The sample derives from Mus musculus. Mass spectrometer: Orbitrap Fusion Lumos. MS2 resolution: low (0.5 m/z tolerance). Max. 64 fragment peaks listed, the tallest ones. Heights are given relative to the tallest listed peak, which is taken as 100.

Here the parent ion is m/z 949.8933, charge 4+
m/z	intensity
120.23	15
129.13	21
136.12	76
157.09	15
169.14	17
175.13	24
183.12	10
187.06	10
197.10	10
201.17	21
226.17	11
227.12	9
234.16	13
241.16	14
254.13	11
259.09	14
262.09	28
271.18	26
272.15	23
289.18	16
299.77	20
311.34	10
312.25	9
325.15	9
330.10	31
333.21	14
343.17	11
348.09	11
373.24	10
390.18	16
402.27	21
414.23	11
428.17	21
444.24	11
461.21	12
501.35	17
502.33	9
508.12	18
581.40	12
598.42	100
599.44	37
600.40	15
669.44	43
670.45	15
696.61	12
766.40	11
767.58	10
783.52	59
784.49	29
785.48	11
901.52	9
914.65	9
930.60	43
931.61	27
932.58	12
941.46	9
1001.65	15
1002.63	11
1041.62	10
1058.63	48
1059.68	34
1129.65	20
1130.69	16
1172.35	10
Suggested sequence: no peptide assigned